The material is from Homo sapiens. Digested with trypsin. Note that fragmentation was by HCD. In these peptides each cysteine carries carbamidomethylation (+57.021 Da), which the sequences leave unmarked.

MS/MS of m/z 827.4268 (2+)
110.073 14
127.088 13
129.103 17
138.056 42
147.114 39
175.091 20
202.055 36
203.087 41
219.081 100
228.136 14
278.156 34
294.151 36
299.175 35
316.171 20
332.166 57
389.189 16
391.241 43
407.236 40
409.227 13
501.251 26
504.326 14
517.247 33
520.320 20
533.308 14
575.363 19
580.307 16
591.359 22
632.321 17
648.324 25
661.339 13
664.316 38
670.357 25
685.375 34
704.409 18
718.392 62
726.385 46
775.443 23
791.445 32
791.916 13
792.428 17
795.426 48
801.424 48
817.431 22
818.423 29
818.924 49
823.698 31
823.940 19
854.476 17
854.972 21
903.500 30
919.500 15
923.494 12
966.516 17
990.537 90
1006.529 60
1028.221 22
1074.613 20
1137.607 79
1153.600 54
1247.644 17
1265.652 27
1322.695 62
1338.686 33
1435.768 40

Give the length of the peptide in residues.
A total of 15 residues.

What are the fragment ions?
147.114 (y(1) +K), 278.156 (y(2) +M), 391.241 (y(3) +L), 504.326 (y(4) +L), 575.363 (y(5) +A), 704.409 (y(6) +E), 775.443 (y(7) +A), 903.500 (y(8) +Q), 990.537 (y(9) +S), 1137.607 (y(10) +F), 1322.695 (y(12) +GQ), 1435.768 (y(13) +L), 718.392 (y(13)²⁺), 791.916 (y(14)²⁺ +M(ox)), 219.081 (b(2) +AM(ox)), 332.166 (b(3) +L), 389.189 (b(4) +G), 517.247 (b(5) +Q), 664.316 (b(6) +F), 129.103 (y(1)-H2O), 1247.644 (y(11)-H2O), 795.426 (precursor-CH4SO²⁺), 818.423 (precursor-H2O²⁺), 299.175 (LGQ internal), 818.924 (precursor-H2O²⁺+i)

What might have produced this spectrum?
AM(ox)LGQFSQAEALLMK
ID confidence: very high, 99%

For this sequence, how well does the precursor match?
Referenced to the computed m/z of 827.4206, the error is +7.5 ppm.

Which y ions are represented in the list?
y1, y2, y3, y4, y5, y6, y7, y8, y9, y10, y12, y13 and y14.

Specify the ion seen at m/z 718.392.
The ion at m/z 718.392 is y(13)²⁺, corresponding to the last 13 residues (LGQFSQAEALLMK), charge 2+.